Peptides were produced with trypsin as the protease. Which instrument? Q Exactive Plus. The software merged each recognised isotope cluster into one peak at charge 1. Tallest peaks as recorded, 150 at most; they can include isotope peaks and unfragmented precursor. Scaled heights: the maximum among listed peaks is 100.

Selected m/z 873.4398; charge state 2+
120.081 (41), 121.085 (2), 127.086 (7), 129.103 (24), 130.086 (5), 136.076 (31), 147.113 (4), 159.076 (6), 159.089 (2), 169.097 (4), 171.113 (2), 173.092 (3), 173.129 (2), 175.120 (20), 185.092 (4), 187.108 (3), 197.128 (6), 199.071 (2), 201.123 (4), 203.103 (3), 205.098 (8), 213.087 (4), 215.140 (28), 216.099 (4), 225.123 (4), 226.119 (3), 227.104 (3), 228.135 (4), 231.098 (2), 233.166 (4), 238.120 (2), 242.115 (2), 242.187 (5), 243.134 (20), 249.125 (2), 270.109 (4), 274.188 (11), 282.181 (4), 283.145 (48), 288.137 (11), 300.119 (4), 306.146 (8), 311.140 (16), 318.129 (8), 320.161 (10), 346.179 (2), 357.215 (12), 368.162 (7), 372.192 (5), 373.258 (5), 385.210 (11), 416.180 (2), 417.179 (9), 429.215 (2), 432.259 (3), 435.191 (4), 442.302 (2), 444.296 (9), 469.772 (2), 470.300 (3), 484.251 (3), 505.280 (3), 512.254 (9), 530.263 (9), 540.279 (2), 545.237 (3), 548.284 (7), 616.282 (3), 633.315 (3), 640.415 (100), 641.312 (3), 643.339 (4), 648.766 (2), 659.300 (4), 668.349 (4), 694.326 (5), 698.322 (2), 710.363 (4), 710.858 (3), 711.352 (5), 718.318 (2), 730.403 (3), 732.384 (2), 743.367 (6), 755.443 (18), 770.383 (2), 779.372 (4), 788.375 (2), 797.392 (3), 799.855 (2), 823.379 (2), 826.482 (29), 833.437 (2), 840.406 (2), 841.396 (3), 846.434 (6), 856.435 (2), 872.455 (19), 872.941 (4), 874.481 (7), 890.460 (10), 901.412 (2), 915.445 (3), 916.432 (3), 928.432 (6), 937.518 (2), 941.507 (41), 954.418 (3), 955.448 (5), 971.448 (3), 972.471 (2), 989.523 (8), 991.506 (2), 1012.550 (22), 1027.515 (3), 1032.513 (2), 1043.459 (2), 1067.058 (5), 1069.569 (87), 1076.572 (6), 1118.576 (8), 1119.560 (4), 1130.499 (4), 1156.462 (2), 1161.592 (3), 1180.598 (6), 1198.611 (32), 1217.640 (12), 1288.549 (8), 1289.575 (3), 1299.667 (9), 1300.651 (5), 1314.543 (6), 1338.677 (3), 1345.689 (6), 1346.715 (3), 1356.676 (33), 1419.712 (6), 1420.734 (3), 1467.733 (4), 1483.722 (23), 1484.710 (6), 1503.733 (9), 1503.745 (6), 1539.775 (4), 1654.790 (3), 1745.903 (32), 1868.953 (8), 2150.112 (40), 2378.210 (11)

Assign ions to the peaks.
| m/z | ion |
|---|---|
| 175.120 | y1 +R |
| 274.188 | y2 +V |
| 373.258 | y3 +V |
| 444.296 | y4 +A |
| 640.415 | y6 +PV |
| 755.443 | y7 +D |
| 826.482 | y8 +A |
| 941.507 | y9 +D |
| 1012.550 | y10 +A |
| 1069.569 | y11 +G |
| 1198.611 | y12 +E |
| 1299.667 | y13 +T |
| 1356.676 | y14 +G |
| 1503.745 | y15 +F |
| 243.134 | b2 +EI |
| 1180.598 | y12-H2O |
| 1338.677 | y14-H2O |
| 743.367 | y15-H2O++ |
| 225.123 | b2-H2O |
| 372.192 | b3-H2O |
| 429.215 | b4-H2O |
| 530.263 | b5-H2O |
| 659.300 | b6-H2O |
| 215.140 | a2 |
| 159.076 | internal GT |
| 171.113 | internal VA |
| 185.092 | internal DP-CO |
| 197.128 | internal PV |
| 203.103 | internal TE-CO |
| 205.098 | internal FG |
| 213.087 | internal DP |
| 231.098 | internal TE |
| 288.137 | internal FGT-H2O |
| 306.146 | internal FGT |
| 435.191 | internal FGTE |
| 120.081 | Imm-F |
| 121.085 | Imm-F 13C |

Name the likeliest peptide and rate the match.
EIFGTEGADADPVAVVR (99%)

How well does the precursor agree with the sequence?
Expected m/z 873.4389; deviation +1.1 ppm.

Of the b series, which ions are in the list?
b2.

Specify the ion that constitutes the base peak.
The ion y6 gives the peak at m/z 640.415; it corresponds to the last 6 residues (PVAVVR), charge 1+.

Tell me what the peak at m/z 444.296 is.
What appears at m/z 444.296 is y4, namely the last 4 residues (AVVR), charge 1+.